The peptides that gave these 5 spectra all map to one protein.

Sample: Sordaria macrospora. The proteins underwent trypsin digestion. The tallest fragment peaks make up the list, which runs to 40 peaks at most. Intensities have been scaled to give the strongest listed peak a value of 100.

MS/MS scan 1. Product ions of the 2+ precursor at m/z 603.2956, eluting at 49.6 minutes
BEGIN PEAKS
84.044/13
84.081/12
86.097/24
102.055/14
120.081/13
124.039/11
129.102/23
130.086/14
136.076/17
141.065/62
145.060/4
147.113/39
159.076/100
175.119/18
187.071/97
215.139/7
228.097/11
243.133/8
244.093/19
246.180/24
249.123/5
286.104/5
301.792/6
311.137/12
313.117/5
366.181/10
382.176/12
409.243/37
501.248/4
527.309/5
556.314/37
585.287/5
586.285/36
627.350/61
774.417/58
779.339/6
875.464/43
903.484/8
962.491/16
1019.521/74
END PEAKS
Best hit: GEGSTFAFYVK
Match confidence: 0.99
Lower-ranked matches: none in contention
Peak labels:
* 84.04 = imm E-H2O
* 84.08 = imm K-NH3
* 102.06 = imm E
* 120.08 = imm F
* 129.10 = y1-H2O
* 130.09 = y1-NH3
* 136.08 = imm Y
* 145.06 = int. GS
* 147.11 = y1
* 159.08 = a2
* 187.07 = b2
* 244.09 = b3
* 246.18 = y2
* 249.12 = int. TF
* 311.14 = int. FY
* 313.12 = b4-H2O
* 366.18 = int. FAF
* 382.18 = int. AFY
* 409.24 = y3
* 556.31 = y4
* 627.35 = y5
* 774.42 = y6
* 779.34 = b8-H2O
* 875.46 = y7
* 962.49 = y8
* 1019.52 = y9

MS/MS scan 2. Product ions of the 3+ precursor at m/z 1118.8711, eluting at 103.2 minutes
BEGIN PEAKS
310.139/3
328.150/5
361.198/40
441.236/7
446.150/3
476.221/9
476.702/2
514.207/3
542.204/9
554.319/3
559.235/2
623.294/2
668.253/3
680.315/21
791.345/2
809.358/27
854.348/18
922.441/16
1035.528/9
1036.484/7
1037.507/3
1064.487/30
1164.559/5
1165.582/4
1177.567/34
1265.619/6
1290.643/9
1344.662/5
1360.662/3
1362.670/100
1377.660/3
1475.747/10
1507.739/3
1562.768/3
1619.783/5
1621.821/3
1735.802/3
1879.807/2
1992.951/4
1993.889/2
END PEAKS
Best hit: DSMAHPTNPIILSENDGSLPTELIEGFDWR
Match confidence: 0.99
Lower-ranked matches: none in contention
Peak labels:
* 310.14 = int. PTE-H2O
* 328.15 = int. PTE
* 361.20 = y2
* 441.24 = int. LPTE
* 446.15 = int. SEND
* 476.22 = y3
* 514.21 = a5
* 542.20 = b5
* 554.32 = int. PTELI
* 623.29 = y4
* 680.32 = y5
* 791.35 = y6-H2O
* 809.36 = y6
* 854.35 = b8
* 922.44 = y7
* 1035.53 = y8
* 1036.48 = b20-H2O²⁺
* 1064.49 = b10
* 1164.56 = y9
* 1177.57 = b11
* 1265.62 = y10
* 1290.64 = b12
* 1344.66 = y11-H2O
* 1360.66 = b13-NH3
* 1362.67 = y11
* 1377.66 = b13
* 1475.75 = y12
* 1562.77 = y13
* 1619.78 = y14
* 1735.80 = b16
* 1992.95 = b19

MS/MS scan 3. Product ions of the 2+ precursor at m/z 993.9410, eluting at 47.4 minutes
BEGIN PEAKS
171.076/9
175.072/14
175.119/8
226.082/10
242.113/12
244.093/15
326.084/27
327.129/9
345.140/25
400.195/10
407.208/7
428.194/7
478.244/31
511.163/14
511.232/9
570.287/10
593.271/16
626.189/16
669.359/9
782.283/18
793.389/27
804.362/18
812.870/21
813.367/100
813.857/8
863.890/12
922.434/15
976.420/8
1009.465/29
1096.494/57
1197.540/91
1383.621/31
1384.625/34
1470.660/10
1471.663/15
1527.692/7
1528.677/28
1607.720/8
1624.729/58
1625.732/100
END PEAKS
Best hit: SSSTPGSWTSSESLDATMR
Match confidence: 0.99
Lower-ranked matches: none in contention
Peak labels:
* 175.07 = b2
* 175.12 = y1
* 242.11 = int. PGS
* 244.09 = b3-H2O
* 345.14 = b4-H2O
* 407.21 = y3
* 428.19 = int. PGSW
* 478.24 = y4
* 593.27 = y5
* 793.39 = y7
* 804.36 = y15-NH3²⁺
* 812.87 = y15²⁺
* 922.43 = y8
* 1009.47 = y9
* 1096.49 = y10
* 1197.54 = y11
* 1383.62 = y12
* 1384.63 = y12+i
* 1470.66 = y13
* 1471.66 = y13+i
* 1527.69 = y14
* 1624.73 = y15
* 1625.73 = y15+i

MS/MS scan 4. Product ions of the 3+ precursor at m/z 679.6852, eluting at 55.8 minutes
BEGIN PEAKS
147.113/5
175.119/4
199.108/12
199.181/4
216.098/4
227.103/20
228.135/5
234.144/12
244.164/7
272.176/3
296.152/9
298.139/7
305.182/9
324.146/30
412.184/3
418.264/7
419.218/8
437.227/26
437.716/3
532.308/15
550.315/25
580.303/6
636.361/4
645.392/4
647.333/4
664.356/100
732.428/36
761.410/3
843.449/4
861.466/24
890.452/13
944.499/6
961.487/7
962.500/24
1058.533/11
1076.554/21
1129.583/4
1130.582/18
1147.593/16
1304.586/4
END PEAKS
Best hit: HWIINPEANTESINLASK
Match confidence: 0.99
Lower-ranked matches: none in contention
Peak labels:
* 147.11 = y1
* 199.11 = int. PE-CO
* 216.10 = int. NT
* 227.10 = int. PE
* 228.14 = int. IN
* 234.14 = y2
* 296.15 = a2
* 298.14 = int. PEA
* 305.18 = y3
* 324.15 = b2
* 412.18 = int. NPEA
* 418.26 = y4
* 419.22 = b3-H2O
* 437.23 = b3
* 532.31 = y5
* 550.32 = b4
* 636.36 = a5
* 645.39 = y6
* 647.33 = b5-NH3
* 664.36 = b5
* 732.43 = y7
* 761.41 = b6
* 843.45 = y8-H2O
* 861.47 = y8
* 890.45 = b7
* 944.50 = y9-H2O
* 961.49 = b8
* 1058.53 = y10-H2O
* 1076.55 = y10
* 1129.58 = y11-H2O
* 1147.59 = y11

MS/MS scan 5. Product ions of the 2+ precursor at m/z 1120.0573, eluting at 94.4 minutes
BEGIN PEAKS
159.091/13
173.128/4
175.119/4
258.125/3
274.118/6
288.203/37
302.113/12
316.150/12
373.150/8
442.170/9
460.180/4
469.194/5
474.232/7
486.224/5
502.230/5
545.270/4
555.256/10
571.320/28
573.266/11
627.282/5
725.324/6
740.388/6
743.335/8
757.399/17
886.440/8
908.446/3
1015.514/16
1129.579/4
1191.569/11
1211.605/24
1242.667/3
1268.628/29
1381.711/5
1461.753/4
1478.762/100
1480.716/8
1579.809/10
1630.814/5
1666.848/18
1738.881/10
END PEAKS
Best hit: SIDWASTPLGPVEEWPADLR
Match confidence: 0.99
Lower-ranked matches: none in contention
Peak labels:
* 159.09 = imm W
* 173.13 = a2
* 175.12 = y1
* 258.13 = int. WA
* 274.12 = int. DW-CO
* 288.20 = y2
* 302.11 = int. DW
* 316.15 = b3
* 373.15 = int. DWA
* 460.18 = int. DWAS
* 474.23 = a4
* 502.23 = b4
* 545.27 = a5
* 555.26 = b5-H2O
* 571.32 = y5
* 573.27 = b5
* 743.34 = b7-H2O
* 757.40 = y6
* 886.44 = y7
* 1211.61 = y10
* 1268.63 = y11
* 1381.71 = y12
* 1478.76 = y13
* 1579.81 = y14
* 1666.85 = y15

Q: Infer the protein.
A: Histidine kinase group protein (SMACR_00215, A0A8S9A4P1).